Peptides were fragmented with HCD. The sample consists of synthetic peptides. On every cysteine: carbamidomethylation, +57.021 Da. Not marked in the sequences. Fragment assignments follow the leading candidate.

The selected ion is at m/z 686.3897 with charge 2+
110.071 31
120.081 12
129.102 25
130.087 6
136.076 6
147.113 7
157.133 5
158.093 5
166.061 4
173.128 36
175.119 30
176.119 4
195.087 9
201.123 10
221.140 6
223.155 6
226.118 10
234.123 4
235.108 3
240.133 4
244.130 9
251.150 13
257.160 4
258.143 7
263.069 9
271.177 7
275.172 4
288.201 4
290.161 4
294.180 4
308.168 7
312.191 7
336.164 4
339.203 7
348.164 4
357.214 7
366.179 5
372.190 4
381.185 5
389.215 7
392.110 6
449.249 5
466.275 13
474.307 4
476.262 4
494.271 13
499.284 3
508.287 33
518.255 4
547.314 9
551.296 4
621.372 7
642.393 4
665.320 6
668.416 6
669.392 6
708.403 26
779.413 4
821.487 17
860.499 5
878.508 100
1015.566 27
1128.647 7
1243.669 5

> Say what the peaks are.
175.12: y1 +R | 288.20: y2 +L | 474.31: y4 +SV | 621.37: y5 +F | 708.40: y6 +S | 821.49: y7 +L | 878.51: y8 +G | 1015.57: y9 +H | 508.29: y9^2 | 1128.65: y10 +L | 1243.67: y11 +D | 244.13: b2 +KD | 357.21: b3 +L | 494.27: b4 +H | 551.30: b5 +G | 158.09: y1-NH3 | 271.18: y2-NH3 | 860.50: y8-H2O | 499.28: y9-H2O^2 | 226.12: b2-H2O | 339.20: b3-H2O | 476.26: b4-H2O | 466.28: a4 | 173.13: internal LS-CO | 195.09: internal HG | 201.12: internal LS | 223.16: internal LH-CO | 235.11: internal SF | 240.13: internal GLS-H2O | 251.15: internal LH | 258.14: internal GLS | 308.17: internal LHG | 366.18: internal DLH | 110.07: imm(H) | 120.08: imm(F)

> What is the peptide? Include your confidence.
KDLHGLSFSVLR
Match probability: 0.99
Alternatives: -